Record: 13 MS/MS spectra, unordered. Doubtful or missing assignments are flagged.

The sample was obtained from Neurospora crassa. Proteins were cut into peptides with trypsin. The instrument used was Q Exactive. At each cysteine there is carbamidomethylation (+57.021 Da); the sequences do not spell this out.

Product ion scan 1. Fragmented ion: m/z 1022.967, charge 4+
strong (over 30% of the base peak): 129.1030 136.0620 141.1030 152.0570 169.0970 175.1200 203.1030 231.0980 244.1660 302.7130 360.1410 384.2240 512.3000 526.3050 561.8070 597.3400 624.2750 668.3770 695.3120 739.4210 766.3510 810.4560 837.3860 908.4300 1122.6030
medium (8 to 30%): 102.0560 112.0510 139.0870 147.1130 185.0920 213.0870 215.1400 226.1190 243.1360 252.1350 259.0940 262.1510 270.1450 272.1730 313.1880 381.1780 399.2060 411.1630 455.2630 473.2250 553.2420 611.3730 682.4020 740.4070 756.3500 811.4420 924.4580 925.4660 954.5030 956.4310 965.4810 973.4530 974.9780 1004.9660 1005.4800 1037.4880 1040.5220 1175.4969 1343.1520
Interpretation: TEEIETAPAPEPEAERRPS(ph)PAAATAEPATEAAAAAAAS(ph)PK via the M+1 peak - 0.50 or TEEIET(ph)APAPEPEAERRPSPAAATAEPATEAAAAAAAS(ph)PK via the M+1 peak - 0.30 or TEEIETAPAPEPEAERRPSPAAAT(ph)AEPATEAAAAAAAS(ph)PK via the M+1 peak - 0.05
The doubt is over which residue is modified.
Peaks accounted for under the best match:
  102.0560 imm(E)
  129.1030 y(1)-H2O+
  141.1030 internal AP-CO
  147.1130 y(1)+
  169.0970 internal AP
  203.1030 a(2)+
  213.0870 b(2)-H2O+
  215.1400 internal EI-CO
  231.0980 b(2)+
  243.1360 internal EI
  244.1660 y(2)+
  252.1350 internal TAP-H2O
  259.0940 internal EE
  270.1450 internal TAP
  313.1880 y(3)-H3PO4+
  360.1410 b(3)+
  384.2240 y(4)-H3PO4+
  411.1630 y(3)+
  455.2630 y(5)-H3PO4+
  473.2250 b(4)+
  526.3050 y(6)-H3PO4+
  553.2420 y(5)+
  597.3400 y(7)-H3PO4+
  624.2750 y(6)+
  668.3770 y(8)-H3PO4+
  695.3120 y(7)+
  756.3500 b(7)-H2O+
  766.3510 y(8)+
  810.4560 y(10)-H3PO4+
  837.3860 y(9)+
  908.4300 y(10)+

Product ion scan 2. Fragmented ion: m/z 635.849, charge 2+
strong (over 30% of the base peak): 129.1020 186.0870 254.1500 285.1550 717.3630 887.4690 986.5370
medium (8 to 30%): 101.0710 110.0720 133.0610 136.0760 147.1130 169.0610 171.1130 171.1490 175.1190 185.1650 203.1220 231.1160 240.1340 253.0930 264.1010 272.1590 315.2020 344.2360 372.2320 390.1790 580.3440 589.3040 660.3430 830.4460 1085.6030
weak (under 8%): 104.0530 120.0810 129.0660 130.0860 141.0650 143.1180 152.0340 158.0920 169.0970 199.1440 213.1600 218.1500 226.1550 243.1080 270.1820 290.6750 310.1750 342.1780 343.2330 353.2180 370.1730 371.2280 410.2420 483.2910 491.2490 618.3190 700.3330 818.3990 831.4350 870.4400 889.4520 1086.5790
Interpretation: unknown

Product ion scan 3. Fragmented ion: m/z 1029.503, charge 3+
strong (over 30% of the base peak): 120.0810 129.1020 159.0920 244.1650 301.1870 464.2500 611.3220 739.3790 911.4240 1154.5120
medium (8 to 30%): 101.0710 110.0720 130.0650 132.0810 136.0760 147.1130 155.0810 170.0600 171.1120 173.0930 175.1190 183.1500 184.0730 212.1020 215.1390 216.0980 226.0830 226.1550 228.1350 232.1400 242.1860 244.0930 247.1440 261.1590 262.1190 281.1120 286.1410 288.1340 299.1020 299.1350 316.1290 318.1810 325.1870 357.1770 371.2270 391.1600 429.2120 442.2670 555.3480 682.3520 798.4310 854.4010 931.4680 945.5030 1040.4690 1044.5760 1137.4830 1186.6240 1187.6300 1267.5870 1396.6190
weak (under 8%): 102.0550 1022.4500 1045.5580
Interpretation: LKEALNEFVAATGGTWELNEGDGAFYGPK via the M+2 peak - 0.99
Molecular formula: C140H206N34O45
Peaks accounted for:
  102.0550 imm(E)
  120.0810 imm(F)
  129.1020 y(1)-H2O+
  136.0760 imm(Y)
  147.1130 y(1)+
  155.0810 internal GP
  159.0920 imm(W)
  171.1120 internal VA
  173.0930 internal AT
  216.0980 internal TGG
  226.0830 internal NE-H2O
  226.1550 y(2)-H2O+
  228.1350 internal LN
  242.1860 b(2)+
  244.0930 internal NE
  244.1650 y(2)+
  247.1440 internal FV
  288.1340 internal TW
  301.1870 y(3)+
  316.1290 internal WE
  318.1810 internal FVA
  357.1770 internal LNE
  371.2270 b(3)+
  391.1600 internal NEF
  429.2120 internal WEL
  442.2670 b(4)+
  464.2500 y(4)+
  555.3480 b(5)+
  611.3220 y(5)+
  682.3520 y(6)+
  739.3790 y(7)+
  798.4310 b(7)+
  854.4010 y(8)+
  911.4240 y(9)+
  945.5030 b(8)+
  1022.4500 y(10)-H2O+
  1040.4690 y(10)+
  1044.5760 b(9)+
  1137.4830 y(11)-NH3+
  1154.5120 y(11)+
  1267.5870 y(12)+
  1396.6190 y(13)+

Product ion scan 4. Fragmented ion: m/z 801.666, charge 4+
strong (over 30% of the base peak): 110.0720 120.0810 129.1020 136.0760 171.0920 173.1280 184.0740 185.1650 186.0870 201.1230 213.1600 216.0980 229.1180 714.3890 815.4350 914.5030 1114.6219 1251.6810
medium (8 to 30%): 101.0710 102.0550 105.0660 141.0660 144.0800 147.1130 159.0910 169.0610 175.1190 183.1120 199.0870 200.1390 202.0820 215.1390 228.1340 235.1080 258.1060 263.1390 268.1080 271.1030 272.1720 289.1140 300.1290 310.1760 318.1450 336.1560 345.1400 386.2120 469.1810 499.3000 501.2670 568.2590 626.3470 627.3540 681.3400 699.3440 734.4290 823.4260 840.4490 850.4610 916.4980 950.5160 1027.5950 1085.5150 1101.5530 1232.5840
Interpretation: DLAKEQDIDGFLVGGASLKPEFVDIIN(deam)ANL via the M+1 peak - 0.35 or DLAKEQDIDGFLVGGASLKPEFVDIINAN(deam)L via the M+1 peak - 0.10 or DLAKEQDIDGFLVGGASLKPEFVDIINANL via the M+2 peak - 0.10 or something else - 0.45
Deamidation and a 13C precursor both add about 1 Da.
Peaks accounted for under the best match:
  101.0710 imm(Q)
  102.0550 imm(E)
  120.0810 imm(F)
  201.1230 a(2)+
  228.1340 y(2)-H2O+
  229.1180 b(2)+
  1085.5150 b(10)+
  1232.5840 b(11)+

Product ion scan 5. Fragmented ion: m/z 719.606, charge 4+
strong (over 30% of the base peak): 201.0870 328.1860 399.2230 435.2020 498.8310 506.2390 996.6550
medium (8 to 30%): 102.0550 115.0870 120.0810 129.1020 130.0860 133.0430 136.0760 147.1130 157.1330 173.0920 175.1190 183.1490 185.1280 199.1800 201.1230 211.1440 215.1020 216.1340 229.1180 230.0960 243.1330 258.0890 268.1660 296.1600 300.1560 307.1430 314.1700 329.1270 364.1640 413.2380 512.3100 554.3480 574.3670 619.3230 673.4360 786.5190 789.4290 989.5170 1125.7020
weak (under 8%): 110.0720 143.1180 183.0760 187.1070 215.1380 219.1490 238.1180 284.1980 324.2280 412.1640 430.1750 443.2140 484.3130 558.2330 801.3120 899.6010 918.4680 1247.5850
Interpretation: VDIALPCATQNEVSKEEAEGLLAAGCK via the M+2 peak - 0.85 or VDIALPCATQN(deam)EVSKEEAEGLLAAGCK via the M+1 peak - 0.10
Deamidation and a 13C precursor both add about 1 Da.
Molecular formula: C120H201N33O44S2
Peaks accounted for under the best match:
  102.0550 imm(E)
  129.1020 y(1)-H2O+
  130.0860 y(1)-NH3+
  133.0430 imm(C(cam))
  147.1130 y(1)+
  187.1070 a(2)+
  215.1020 b(2)+
  284.1980 internal GLL
  300.1560 internal DIA
  307.1430 y(2)+
  328.1860 b(3)+
  329.1270 internal PCA
  364.1640 y(3)+
  399.2230 b(4)+
  413.2380 internal DIAL
  430.1750 internal PCAT
  435.2020 y(4)+
  484.3130 a(5)+
  506.2390 y(5)+
  512.3100 b(5)+
  558.2330 internal PCATQ
  619.3230 y(6)+
  789.4290 y(8)+
  918.4680 y(9)+
  989.5170 y(10)+
  1247.5850 y(12)+

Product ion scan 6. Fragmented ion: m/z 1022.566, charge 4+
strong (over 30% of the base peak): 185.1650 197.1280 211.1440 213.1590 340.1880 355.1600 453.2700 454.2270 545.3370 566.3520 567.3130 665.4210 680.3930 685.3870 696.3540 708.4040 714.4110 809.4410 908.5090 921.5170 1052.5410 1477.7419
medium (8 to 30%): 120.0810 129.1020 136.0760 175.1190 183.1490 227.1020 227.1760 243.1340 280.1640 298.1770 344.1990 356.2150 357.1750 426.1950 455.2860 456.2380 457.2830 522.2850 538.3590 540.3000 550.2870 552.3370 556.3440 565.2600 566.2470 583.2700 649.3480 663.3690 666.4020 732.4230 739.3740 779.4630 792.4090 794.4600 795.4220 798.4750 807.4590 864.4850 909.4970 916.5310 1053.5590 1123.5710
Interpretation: VLYAATLLAEPSLLEPVFLVEIQVPEQAMGGVYGVLTR via the M+1 peak - 0.90
Molecular formula: C190H305N43O54S
Peaks accounted for:
  120.0810 imm(F)
  136.0760 imm(Y)
  175.1190 y(1)+
  185.1650 a(2)+
  213.1590 b(2)+
  280.1640 internal PSL-H2O
  298.1770 internal PSL
  340.1880 internal LEP
  355.1600 internal PEQ
  356.2150 internal LLE
  426.1950 internal PEQA
  453.2700 internal LLEP
  454.2270 internal QVPE
  455.2860 internal LVEI
  540.3000 internal PSLLE
  545.3370 y(5)+
  556.3440 internal PVFLV
  685.3870 internal PVFLVE
  708.4040 y(6)+
  714.4110 b(7)-H2O+
  732.4230 b(7)+
  739.3740 y(14)++
  807.4590 y(7)+
  864.4850 y(8)+
  909.4970 y(17)++
  921.5170 y(9)+
  1052.5410 y(10)+
  1123.5710 y(11)+
  1477.7419 y(14)+

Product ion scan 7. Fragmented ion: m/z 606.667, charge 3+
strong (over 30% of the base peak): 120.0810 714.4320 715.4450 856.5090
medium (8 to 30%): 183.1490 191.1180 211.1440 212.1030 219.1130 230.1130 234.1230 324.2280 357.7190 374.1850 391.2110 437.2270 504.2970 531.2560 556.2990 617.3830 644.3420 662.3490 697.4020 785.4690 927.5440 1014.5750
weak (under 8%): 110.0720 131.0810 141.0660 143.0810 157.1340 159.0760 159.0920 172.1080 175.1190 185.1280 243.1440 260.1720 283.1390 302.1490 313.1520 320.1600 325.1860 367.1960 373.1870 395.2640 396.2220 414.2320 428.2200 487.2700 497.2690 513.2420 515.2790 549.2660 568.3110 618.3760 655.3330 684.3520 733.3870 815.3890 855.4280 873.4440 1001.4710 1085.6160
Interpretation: FATASALAASAAAPLLMAR(me) - 0.80 or something else - 0.20
Peaks accounted for:
  120.0810 imm(F)
  131.0810 internal AS-CO
  141.0660 internal AS-H2O
  143.0810 internal AA
  157.1340 internal AL-CO
  159.0760 internal AS
  172.1080 y(1)-NH3+
  183.1490 internal PL-CO
  185.1280 internal AL
  191.1180 a(2)+
  211.1440 internal PL
  212.1030 internal ASA-H2O
  219.1130 b(2)+
  230.1130 internal ASA
  243.1440 y(2)-NH3+
  260.1720 y(2)+
  302.1490 b(3)-H2O+
  320.1600 b(3)+
  324.2280 internal PLL
  357.7190 y(6)++
  373.1870 b(4)-H2O+
  374.1850 y(3)-NH3+
  391.2110 y(3)+
  395.2640 internal APLL
  487.2700 y(4)-NH3+
  504.2970 y(4)+
  531.2560 b(6)-H2O+
  549.2660 b(6)+
  617.3830 y(5)+
  644.3420 b(7)-H2O+
  662.3490 b(7)+
  697.4020 y(6)-NH3+
  714.4320 y(6)+
  733.3870 b(8)+
  785.4690 y(7)+
  856.5090 y(8)+
  873.4440 b(10)-H2O+
  927.5440 y(9)+
  1014.5750 y(10)+
  1085.6160 y(11)+

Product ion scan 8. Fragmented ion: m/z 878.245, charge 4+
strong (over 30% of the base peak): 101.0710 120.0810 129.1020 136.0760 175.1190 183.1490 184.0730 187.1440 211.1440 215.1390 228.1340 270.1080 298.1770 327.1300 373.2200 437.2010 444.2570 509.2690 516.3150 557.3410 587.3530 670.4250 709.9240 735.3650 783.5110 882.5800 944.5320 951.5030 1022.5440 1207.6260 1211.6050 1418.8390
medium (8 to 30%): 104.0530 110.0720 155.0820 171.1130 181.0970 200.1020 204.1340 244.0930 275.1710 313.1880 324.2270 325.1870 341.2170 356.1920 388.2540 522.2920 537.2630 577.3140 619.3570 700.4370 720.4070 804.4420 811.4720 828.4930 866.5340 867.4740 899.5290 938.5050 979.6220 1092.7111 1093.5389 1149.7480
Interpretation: TLTYCLPAIVHIN(deam)AQPLLAPGDGPIVLILAPTR via the M+1 peak - 0.50 or TLTYCLPAIVHINAQPLLAPGDGPIVLILAPTR via the M+2 peak - 0.25 or TLTYCLPAIVHINAQ(deam)PLLAPGDGPIVLILAPTR via the M+1 peak - 0.15
Deamidation and a 13C precursor both add about 1 Da.
Peaks accounted for under the best match:
  101.0710 imm(Q)
  110.0720 imm(H)
  136.0760 imm(Y)
  175.1190 y(1)+
  187.1440 a(2)+
  215.1390 b(2)+
  270.1080 internal PGD
  298.1770 b(3)-H2O+
  324.2270 internal PLL
  327.1300 internal PGDG
  356.1920 y(3)-NH3+
  373.2200 y(3)+
  444.2570 y(4)+
  557.3410 y(5)+
  670.4250 y(6)+
  709.9240 y(14)++
  783.5110 y(7)+
  882.5800 y(8)+
  1092.7111 y(10)+
  1418.8390 y(14)+

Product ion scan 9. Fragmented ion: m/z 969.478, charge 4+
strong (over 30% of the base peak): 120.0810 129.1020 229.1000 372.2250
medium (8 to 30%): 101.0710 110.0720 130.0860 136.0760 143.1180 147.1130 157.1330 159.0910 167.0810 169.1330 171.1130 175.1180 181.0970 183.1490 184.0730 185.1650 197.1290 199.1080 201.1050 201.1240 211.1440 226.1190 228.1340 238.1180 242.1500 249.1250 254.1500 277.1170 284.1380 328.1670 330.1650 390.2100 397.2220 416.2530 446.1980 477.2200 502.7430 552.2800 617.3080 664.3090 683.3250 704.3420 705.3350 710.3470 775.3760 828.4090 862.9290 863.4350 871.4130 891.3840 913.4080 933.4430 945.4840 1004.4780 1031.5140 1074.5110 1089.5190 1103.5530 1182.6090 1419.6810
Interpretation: IGGPDHSPTAAVFDLGGGSTQIVFEPTFEGLASGGMPQK via the M+2 peak - 0.85 or something else - 0.15
Molecular formula: C172H262N44O56S
Peaks accounted for:
  101.0710 imm(Q)
  110.0720 imm(H)
  120.0810 imm(F)
  129.1020 y(1)-H2O+
  130.0860 y(1)-NH3+
  143.1180 a(2)+
  147.1130 y(1)+
  171.1130 b(2)+
  181.0970 internal PT-H2O
  199.1080 internal PT
  201.1050 internal MP-CO
  226.1190 internal PQ
  228.1340 b(3)+
  229.1000 internal MP
  242.1500 internal QI
  249.1250 internal TF
  277.1170 internal FE
  372.2250 y(3)+
  502.7430 b(11)++
  552.2800 b(12)++
  617.3080 y(6)+
  664.3090 b(7)+
  683.3250 b(14)++
  704.3420 y(7)+
  710.3470 y(14)++
  775.3760 y(8)+
  933.4430 b(10)+
  945.4840 y(10)+
  1004.4780 b(11)+
  1103.5530 b(12)+
  1419.6810 y(14)+

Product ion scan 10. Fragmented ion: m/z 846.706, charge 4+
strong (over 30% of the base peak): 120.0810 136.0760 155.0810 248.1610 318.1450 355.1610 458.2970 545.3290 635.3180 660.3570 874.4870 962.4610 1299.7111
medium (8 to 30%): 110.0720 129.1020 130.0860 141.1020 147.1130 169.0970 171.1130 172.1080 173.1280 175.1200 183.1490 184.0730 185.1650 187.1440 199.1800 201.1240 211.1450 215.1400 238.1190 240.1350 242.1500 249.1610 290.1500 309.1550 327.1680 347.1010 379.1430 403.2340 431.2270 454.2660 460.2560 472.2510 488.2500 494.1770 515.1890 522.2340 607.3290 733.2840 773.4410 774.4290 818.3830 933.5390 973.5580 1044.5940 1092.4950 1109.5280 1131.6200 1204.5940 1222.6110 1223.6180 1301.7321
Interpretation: LQGGLTYNDFLLLPGYIGFPASAVTLDSPITK via the M+2 peak - 0.90
Molecular formula: C159H245N35O46
Peaks accounted for:
  120.0810 imm(F)
  129.1020 y(1)-H2O+
  130.0860 y(1)-NH3+
  136.0760 imm(Y)
  141.1020 internal PA-CO
  147.1130 y(1)+
  155.0810 internal PG
  169.0970 internal PA
  171.1130 internal GL
  173.1280 internal VT-CO
  183.1490 internal LP-CO
  187.1440 internal LT-CO
  201.1240 internal VT
  211.1450 internal LP
  215.1400 internal LT
  242.1500 b(2)+
  248.1610 y(2)+
  318.1450 internal PGY
  327.1680 internal PASA
  431.2270 internal LPGY
  458.2970 y(4)+
  488.2500 internal PGYIG
  545.3290 y(5)+
  635.3180 internal PGYIGF
  660.3570 y(6)+
  773.4410 y(7)+
  874.4870 y(8)+
  962.4610 b(9)+
  973.5580 y(9)+
  1044.5940 y(10)+
  1092.4950 b(10)-NH3+
  1109.5280 b(10)+
  1131.6200 y(11)+
  1204.5940 b(11)-H2O+
  1222.6110 b(11)+
  1223.6180 b(11)+ M+1
  1299.7111 y(13)+

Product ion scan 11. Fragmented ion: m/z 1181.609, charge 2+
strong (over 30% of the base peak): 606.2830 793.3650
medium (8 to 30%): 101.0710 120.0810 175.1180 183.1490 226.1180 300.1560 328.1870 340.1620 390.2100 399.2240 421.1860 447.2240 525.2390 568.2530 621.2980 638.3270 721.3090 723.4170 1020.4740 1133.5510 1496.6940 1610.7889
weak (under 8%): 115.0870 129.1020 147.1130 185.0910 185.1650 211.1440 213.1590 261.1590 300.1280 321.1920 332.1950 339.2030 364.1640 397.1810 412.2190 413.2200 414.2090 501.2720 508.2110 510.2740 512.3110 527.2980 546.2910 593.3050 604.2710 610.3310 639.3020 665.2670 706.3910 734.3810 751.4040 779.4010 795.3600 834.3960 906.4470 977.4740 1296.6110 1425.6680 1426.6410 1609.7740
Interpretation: LPQNGQLIAEYIWIDSEGGTR via the M+2 peak - 0.99
Molecular formula: C105H162N28O34
Peaks accounted for:
  101.0710 imm(Q)
  175.1180 y(1)+
  183.1490 a(2)+
  211.1440 b(2)+
  300.1280 internal QNG
  321.1920 b(3)-H2O+
  339.2030 b(3)+
  340.1620 internal PQN
  390.2100 y(4)+
  397.1810 internal PQNG
  510.2740 b(5)+
  525.2390 internal PQNGQ
  606.2830 y(6)+
  610.3310 a(6)+
  621.2980 b(6)-NH3+
  638.3270 b(6)+
  721.3090 y(7)+
  723.4170 a(7)+
  734.3810 b(7)-NH3+
  751.4040 b(7)+
  834.3960 y(8)+
  1020.4740 y(9)+
  1133.5510 y(10)+
  1296.6110 y(11)+
  1425.6680 y(12)+
  1496.6940 y(13)+
  1609.7740 y(14)+
  1610.7889 y(14)+ M+1

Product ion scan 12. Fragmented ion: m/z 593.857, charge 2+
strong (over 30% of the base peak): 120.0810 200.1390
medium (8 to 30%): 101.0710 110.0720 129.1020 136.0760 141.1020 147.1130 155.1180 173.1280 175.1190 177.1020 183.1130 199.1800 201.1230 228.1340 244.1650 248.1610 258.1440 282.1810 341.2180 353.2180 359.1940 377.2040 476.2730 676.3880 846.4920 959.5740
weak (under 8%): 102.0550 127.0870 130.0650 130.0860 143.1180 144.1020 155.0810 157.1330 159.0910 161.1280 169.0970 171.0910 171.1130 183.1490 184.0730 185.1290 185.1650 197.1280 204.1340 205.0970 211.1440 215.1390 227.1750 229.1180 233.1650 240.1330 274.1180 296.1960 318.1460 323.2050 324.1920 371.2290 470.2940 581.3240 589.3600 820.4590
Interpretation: NLLGLSLVE(me)SK - 0.45 or something else - 0.55
Peaks accounted for:
  129.1020 y(1)-H2O+
  130.0860 y(1)-NH3+
  147.1130 y(1)+
  200.1390 a(2)+
  228.1340 b(2)+
  240.1330 internal GLS-H2O
  258.1440 internal GLS
  323.2050 b(3)-H2O+
  324.1920 b(3)-NH3+
  341.2180 b(3)+
  359.1940 y(3)-H2O+
  371.2290 internal LGLS
  377.2040 y(3)+
  476.2730 y(4)+
  581.3240 b(6)-NH3+
  589.3600 y(5)+
  676.3880 y(6)+
  846.4920 y(8)+
  959.5740 y(9)+

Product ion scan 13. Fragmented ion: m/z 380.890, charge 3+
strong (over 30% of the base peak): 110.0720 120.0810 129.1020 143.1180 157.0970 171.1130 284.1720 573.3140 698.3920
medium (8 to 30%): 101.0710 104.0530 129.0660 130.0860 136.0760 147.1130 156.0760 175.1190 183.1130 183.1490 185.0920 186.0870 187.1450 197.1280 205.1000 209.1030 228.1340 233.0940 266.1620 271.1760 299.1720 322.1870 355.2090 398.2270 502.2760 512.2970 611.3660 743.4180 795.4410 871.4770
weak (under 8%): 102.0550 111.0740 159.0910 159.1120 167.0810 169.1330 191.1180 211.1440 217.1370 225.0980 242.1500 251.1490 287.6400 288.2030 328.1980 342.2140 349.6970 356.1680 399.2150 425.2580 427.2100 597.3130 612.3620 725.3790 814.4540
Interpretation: VAVGAGLAFAHK - 0.99
Molecular formula: C53H85N15O13
Peaks accounted for:
  101.0710 internal GA-CO
  110.0720 imm(H)
  111.0740 imm(H) M+1
  120.0810 imm(F)
  129.0660 internal GA
  129.1020 y(1)-H2O+
  130.0860 y(1)-NH3+
  143.1180 a(2)+
  147.1130 y(1)+
  157.0970 internal VG
  171.1130 b(2)+
  186.0870 internal GAG
  209.1030 internal AH
  228.1340 internal AVG
  242.1500 internal AGL
  266.1620 y(2)-H2O+
  284.1720 y(2)+
  299.1720 internal AVGA
  355.2090 y(3)+
  399.2150 y(8)-NH3++
  427.2100 internal AFAH
  502.2760 y(4)+
  573.3140 y(5)+
  743.4180 y(7)+
  814.4540 y(8)+
  871.4770 y(9)+